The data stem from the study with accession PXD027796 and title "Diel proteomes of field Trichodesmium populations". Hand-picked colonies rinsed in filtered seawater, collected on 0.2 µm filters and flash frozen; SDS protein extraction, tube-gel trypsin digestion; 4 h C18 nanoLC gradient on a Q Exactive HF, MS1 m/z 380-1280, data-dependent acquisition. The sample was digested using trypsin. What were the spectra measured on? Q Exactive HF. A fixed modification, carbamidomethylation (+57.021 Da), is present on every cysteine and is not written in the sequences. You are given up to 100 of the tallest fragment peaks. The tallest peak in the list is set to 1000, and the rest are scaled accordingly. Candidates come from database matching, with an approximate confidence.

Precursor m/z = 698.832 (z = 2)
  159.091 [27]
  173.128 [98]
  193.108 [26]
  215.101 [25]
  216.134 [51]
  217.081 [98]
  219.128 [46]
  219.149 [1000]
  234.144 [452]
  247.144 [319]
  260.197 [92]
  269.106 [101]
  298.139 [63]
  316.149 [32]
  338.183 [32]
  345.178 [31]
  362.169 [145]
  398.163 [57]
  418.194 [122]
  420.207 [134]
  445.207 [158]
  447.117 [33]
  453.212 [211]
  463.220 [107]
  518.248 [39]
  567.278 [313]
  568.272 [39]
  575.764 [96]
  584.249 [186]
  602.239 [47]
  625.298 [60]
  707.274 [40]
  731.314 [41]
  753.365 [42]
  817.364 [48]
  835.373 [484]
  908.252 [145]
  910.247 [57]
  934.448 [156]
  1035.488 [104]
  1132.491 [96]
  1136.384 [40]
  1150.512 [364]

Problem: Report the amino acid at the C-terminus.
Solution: That is lysine (K).

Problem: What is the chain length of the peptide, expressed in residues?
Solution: Peptide length = 12 residues.

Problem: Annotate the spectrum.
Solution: 234.144 y2 +SK, 420.207 y4 +GE, 567.278 y5 +F, 835.373 y7 +HM, 418.194 y7(2+), 934.448 y8 +V, 1035.488 y9 +T, 518.248 y9(2+), 1150.512 y10 +D, 575.764 y10(2+), 625.298 y11(2+) +V, 247.144 b2 +FV, 362.169 b3 +D, 463.220 b4 +T, 216.134 y2-H2O, 345.178 y3-H2O, 817.364 y7-H2O, 1132.491 y10-H2O, 445.207 b4-H2O, 219.149 a2, 215.101 internal VD, 217.081 internal DT, 269.106 internal HM, 298.139 internal VDT-H2O, 316.149 internal VDT, 338.183 internal TVH, 453.212 internal DTVH

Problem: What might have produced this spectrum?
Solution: FVDTVHMFGESK
How sure: 99%

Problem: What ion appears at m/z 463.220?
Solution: m/z 463.220 represents b4, namely the first 4 residues (FVDT), charge 1+.

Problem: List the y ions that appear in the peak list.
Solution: y2, y4, y5, y7, y8, y9, y10 and y11.

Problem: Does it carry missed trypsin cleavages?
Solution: Zero.